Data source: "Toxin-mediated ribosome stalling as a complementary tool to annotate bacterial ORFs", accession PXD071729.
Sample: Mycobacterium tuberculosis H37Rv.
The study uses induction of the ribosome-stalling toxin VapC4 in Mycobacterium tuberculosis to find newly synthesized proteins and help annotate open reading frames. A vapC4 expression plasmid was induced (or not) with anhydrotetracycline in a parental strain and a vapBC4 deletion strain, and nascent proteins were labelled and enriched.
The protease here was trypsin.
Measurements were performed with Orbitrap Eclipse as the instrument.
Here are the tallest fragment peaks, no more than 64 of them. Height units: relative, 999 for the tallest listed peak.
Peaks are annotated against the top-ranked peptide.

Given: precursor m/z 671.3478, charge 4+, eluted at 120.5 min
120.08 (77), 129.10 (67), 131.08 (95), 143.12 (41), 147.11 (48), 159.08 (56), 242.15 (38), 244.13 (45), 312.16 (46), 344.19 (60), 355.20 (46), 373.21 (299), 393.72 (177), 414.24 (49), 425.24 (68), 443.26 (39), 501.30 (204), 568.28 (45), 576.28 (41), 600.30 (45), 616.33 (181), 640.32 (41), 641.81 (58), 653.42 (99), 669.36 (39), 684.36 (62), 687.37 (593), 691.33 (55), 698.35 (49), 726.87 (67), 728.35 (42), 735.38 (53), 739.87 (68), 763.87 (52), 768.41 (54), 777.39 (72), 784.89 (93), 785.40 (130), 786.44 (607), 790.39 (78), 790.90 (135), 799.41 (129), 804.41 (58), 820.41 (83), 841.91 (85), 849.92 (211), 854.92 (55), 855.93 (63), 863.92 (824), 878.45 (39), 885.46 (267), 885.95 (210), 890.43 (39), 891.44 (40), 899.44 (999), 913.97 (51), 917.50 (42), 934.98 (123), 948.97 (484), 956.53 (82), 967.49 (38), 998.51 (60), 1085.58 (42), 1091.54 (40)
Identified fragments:
120.08: imm(F)
129.10: y(1)-H2O
131.08: a(2)
147.11: y(1)
159.08: b(2)
242.15: y(4)-H2O++
344.19: y(6)++
355.20: y(3)-H2O
373.21: y(3)
393.72: y(7)++
414.24: int. VADK
443.26: y(8)++
501.30: y(4)
616.33: y(5)
669.36: y(6)-H2O
687.37: y(6)
784.89: y(14)-NH3++
786.44: y(7)
804.41: y(23)+++
878.45: y(16)++
913.97: y(17)++
967.49: b(11)-NH3
Likeliest peptide: SALQNAASIAGLFLTTEAVVADKPEK with a calcium ion in place of two protons (+37.947 Da); the site is not settled
Match probability: 90%
Source protein: Chaperonin GroEL 2 (groEL2, P9WPE7) | Residues: 499-524 | Species: Mycobacterium tuberculosis | Precursor neutral mass: 2681.362 Da